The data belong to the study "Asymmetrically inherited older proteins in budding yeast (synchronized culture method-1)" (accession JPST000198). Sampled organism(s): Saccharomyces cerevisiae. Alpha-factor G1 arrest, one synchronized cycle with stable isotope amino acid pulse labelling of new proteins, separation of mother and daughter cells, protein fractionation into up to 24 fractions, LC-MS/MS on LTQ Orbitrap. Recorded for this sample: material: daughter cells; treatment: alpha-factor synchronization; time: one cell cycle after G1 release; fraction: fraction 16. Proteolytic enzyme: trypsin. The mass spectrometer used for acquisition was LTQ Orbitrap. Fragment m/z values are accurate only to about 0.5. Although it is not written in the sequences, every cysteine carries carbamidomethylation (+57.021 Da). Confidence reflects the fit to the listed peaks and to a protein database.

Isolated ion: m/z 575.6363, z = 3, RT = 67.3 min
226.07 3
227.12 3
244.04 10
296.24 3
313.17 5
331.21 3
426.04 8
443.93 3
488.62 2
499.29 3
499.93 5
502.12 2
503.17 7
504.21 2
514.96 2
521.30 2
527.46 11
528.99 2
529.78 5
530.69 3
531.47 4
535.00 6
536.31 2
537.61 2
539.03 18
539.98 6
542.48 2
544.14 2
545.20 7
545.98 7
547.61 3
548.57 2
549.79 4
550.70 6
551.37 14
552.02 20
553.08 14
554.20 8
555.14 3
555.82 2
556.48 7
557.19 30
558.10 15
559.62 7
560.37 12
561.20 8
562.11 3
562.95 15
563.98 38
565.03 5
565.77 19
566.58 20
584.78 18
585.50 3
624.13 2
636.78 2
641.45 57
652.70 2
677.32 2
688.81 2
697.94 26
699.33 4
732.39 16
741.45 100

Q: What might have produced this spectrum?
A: DQSLLGLNGQSISQHK
Match probability: 99%

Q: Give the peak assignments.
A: 499.29 = y4; 584.78 = y11++; 641.45 = y12++; 697.94 = y13++; 741.45 = y14++; 244.04 = b2; 331.21 = b3; 732.39 = y14-H2O++; 557.19 = b11++ or b5

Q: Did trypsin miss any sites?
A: No.

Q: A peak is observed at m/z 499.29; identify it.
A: Peak at m/z 499.29, assigned y4: the last 4 residues (SQHK), charge 1+.

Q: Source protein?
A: Mannan polymerase complexes subunit MNN9 (MNN9, P39107), residues 36 to 51.

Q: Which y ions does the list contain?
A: y4, y11, y12, y13 and y14.